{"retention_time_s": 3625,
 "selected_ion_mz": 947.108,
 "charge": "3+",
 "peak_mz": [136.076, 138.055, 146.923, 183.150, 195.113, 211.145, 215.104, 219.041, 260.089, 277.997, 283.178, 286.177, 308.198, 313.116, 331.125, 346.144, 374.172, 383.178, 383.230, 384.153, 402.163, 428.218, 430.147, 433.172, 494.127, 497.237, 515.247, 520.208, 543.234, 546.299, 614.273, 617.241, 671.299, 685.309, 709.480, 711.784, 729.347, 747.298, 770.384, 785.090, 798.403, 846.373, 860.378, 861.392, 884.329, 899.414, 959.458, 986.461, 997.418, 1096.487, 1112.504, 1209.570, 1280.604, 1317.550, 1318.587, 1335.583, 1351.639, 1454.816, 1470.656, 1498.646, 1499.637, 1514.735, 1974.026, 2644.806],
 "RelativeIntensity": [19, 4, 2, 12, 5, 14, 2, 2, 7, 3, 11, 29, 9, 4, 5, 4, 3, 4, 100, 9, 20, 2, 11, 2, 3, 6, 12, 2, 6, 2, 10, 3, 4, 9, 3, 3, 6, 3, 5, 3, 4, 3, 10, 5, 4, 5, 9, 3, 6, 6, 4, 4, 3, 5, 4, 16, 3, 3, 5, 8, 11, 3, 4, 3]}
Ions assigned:
  286.177 y3+ +PLG
  383.230 y4+ +P
  546.299 y5+ +Y
  260.089 b3+ +SGD
  331.125 b4+ +A
  402.163 b5+ +A
  515.247 b6+ +I
  729.347 b8+ +VD
  860.378 b9+ +M
  959.458 b10+ +V
  313.116 b4-H2O+
  384.153 b5-H2O+
  497.237 b6-H2O+
  183.150 int(PL-CO)
  195.113 int(PP)
  211.145 int(PL)
  215.104 int(VD)
  283.178 int(PGK)
  308.198 int(PPL)
  346.144 int(VDM)
  617.241 int(PMC[Carbamidomethyl]VE)
  671.299 int(PGKPMC[Carbamidomethyl])
  136.076 Imm-Y
Interpretation: SGDAAIVDMVPGKPMC[Carbamidomethyl]VESFSDYPPLG (prob. 90%)
Formula: C124H191N29O41S3
Calculated mass: 2838.2914 Da
Bond coverage: 10 of 26
From protein: Elongation factor 1-alpha 1 (Eef1a1, P10126)
Position in protein: 396-422
Protein's organism: Mus musculus
Measured neutral mass: 2838.302 Da
Residues the ladder does not order: S1-D3, V7-D8, P11-D22, P25-G27

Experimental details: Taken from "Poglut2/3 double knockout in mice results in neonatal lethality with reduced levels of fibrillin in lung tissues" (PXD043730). organism=Mus musculus. The sample was digested using trypsin. How were the spectra acquired? On Q Exactive, using HCD.